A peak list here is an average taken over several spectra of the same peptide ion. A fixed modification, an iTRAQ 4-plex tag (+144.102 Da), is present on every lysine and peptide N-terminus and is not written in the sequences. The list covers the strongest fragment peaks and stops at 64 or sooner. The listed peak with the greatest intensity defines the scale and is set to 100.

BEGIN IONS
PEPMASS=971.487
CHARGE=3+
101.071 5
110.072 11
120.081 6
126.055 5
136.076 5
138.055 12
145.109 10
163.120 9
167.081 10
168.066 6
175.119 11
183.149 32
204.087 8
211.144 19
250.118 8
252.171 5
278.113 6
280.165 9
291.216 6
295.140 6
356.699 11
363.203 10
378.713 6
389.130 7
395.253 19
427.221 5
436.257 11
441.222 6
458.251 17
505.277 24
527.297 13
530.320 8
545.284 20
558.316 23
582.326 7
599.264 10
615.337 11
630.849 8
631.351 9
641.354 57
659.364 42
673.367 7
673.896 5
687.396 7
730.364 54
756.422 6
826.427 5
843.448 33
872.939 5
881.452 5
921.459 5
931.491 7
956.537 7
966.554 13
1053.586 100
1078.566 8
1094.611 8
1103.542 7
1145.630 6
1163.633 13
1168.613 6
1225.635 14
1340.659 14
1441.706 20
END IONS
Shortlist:
1) LHYTPPLQS[Phospho]PITDGDPLLGQSPWR, probability 99%
Molecular formula: C127[13C]3H199N33[15N]O40P
Theoretical neutral mass: 2911.4391 Da
Explained intensity: 78%
Bonds covered: 18 of 23
Taxon: Mus musculus
Order not shown by the fragments: L1-H2, P6-L7, P10-I11, G19-Q20, P22-W23
Peak labels: y9 = 1053.59 | b4-H2O = 641.35 | y6 = 730.36 | b4 = 659.36 | y7 = 843.45 | PL-CO internal = 183.15 | b3 = 558.32 | y13 = 1441.71 | y4 = 545.28 | b2 = 395.25 | PL internal = 211.14 | y3 = 458.25 | y12 = 1340.66 | y11 = 1225.64 | b7 = 966.55 | y9²⁺ = 527.30 | b9-H3PO4 = 1163.63 | PPLQ internal = 436.26 | imm H = 110.07 | y1 = 175.12 | PITDGD internal = 599.26 | whole tag = 145.11 | b10-H3PO4²⁺ isotope = 631.35 | a3 = 530.32 | b8 = 1094.61 | y20-H3PO4²⁺ = 1078.57 | b10-H3PO4²⁺ = 630.85 | y8 = 956.54 | b11-H3PO4²⁺ = 687.40 | b9-H3PO4²⁺ = 582.33 | TDGD internal = 389.13 | b5²⁺ = 378.71 | b5 = 756.42 | y10 = 1168.61 | y3-NH3 = 441.22 | b15-H3PO4²⁺ = 881.45 | y15²⁺ = 826.43 | imm Q = 101.07 | imm Y = 136.08 | PITD internal = 427.22

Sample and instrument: The specimen is from Mus musculus. Fragmentation by HCD.